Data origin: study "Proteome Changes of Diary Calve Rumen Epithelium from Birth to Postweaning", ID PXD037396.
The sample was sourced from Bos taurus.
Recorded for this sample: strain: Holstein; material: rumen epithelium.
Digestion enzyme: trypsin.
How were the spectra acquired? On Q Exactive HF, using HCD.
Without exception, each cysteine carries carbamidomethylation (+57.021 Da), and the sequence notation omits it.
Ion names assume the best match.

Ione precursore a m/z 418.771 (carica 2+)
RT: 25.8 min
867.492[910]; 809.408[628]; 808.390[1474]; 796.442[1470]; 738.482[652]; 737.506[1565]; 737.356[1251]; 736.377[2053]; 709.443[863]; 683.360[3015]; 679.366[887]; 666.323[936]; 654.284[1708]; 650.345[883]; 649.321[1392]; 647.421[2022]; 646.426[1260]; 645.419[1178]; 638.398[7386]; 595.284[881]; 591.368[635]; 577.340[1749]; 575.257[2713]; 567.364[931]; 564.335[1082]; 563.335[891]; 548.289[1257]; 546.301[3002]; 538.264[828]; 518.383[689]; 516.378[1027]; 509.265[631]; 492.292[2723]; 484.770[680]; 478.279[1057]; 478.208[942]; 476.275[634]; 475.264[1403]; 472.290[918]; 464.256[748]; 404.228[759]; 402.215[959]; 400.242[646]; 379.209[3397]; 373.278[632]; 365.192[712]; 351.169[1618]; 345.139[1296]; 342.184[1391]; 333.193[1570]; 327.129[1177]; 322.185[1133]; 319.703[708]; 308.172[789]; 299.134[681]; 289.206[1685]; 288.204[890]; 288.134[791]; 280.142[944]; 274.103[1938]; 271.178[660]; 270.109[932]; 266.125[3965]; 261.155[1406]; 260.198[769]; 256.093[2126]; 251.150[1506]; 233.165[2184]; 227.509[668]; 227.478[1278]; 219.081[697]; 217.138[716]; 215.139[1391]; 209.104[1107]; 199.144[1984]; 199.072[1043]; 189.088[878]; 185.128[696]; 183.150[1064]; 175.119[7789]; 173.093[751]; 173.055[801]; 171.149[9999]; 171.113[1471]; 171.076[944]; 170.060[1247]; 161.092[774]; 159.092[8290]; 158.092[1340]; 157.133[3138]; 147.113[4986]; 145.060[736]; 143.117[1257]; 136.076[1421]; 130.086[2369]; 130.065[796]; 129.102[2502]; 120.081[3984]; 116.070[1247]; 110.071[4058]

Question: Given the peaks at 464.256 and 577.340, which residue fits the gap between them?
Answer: The gap is 113.084, which matches leucine or isoleucine (L/I), residue mass 113.084.

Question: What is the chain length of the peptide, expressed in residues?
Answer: A total of 8 residues.

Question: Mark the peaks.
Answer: y1+ (147.113), y2+ (260.198), y3+ (373.278), y5+ (567.364), y6+ (638.398), y6++ (319.703), b2+ (199.144), b5+ (464.256), b6+ (577.340), y1-H2O+ (129.102), y1-NH3+ (130.086), a2+ (171.149), int. AGH (266.125), int. GHL (308.172), int. VAGH (365.192), int. AGHL (379.209), immonium H (110.071)

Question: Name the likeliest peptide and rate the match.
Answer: VVAGHLLK
Confidence: very likely, 95%

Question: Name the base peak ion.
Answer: The signal at m/z 171.149 is annotated a2+: the first 2 residues (VV), charge 1+, minus CO.

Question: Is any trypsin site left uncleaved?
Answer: No.